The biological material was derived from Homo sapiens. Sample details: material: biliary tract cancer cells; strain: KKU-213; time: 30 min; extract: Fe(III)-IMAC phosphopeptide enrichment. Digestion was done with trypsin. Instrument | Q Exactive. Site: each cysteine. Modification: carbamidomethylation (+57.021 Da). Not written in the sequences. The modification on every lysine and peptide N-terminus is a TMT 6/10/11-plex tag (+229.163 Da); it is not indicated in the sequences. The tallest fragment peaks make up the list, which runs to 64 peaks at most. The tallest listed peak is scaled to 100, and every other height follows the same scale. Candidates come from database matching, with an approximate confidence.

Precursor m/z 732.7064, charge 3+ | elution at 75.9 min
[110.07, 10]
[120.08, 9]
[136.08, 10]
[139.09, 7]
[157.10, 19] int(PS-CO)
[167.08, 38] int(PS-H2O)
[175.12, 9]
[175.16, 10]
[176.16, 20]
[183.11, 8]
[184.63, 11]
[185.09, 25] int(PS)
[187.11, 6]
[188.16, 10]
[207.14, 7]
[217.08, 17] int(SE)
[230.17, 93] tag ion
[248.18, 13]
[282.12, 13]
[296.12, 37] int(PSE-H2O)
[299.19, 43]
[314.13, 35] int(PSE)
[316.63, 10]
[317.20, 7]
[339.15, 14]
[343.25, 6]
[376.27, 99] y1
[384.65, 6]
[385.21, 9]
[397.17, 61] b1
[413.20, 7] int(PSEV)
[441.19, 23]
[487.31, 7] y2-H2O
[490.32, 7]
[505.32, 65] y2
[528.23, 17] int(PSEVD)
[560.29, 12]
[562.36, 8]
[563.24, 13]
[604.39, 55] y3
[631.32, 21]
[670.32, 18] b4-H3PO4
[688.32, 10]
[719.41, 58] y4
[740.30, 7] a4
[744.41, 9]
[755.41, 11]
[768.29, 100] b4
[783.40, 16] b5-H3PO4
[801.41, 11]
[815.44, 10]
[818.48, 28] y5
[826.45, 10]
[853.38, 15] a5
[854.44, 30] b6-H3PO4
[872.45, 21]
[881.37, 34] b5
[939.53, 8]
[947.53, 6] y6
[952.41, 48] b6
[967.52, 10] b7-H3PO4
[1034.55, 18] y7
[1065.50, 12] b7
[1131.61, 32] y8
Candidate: S[Phospho]PCNLAIPSEVDVEK
Confidence in the match: 99%
Modifications: phosphorylation on S1 | Formula: C86[13C]8H157N20[15N]2O33PS | Calculated mass: 2195.0951 Da | Mass error: +1.0 ppm | Matched intensity: 71% | Bonds covered: 12 of 14 | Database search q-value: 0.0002 | Species: Homo sapiens